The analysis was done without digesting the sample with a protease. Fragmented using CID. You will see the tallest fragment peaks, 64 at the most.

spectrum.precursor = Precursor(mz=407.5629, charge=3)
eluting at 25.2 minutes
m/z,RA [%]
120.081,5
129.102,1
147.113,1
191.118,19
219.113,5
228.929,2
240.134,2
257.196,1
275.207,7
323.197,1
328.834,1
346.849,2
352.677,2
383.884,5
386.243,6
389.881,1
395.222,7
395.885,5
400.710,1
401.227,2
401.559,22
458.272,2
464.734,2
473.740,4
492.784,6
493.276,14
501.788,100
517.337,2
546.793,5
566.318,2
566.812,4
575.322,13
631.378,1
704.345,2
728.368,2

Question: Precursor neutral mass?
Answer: 1219.667 Da, which is the difference m/z − 1.00728 multiplied by 3.

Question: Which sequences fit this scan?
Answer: AFSRQNIEKK [very strong, 99%]

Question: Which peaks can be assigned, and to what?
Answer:
mz,ion
147.113,y(1) +K
275.207,y(2) +K
517.337,y(4) +IE
631.378,y(5) +N
458.272,y(7)++ +RQ
501.788,y(8)++ +S
575.322,y(9)++ +F
383.884,y(9)+++
219.113,b(2) +AF
704.345,b(6)
352.677,b(6)++
473.740,b(8)++ +IE
129.102,y(1)-H2O
257.196,y(2)-H2O
386.243,y(3)-H2O
492.784,y(8)-H2O++
493.276,y(8)-NH3++
566.318,y(9)-H2O++
566.812,y(9)-NH3++
400.710,b(7)-NH3++
464.734,b(8)-H2O++
191.118,a(2)
401.559,prec-H2O+++
120.081,imm(F)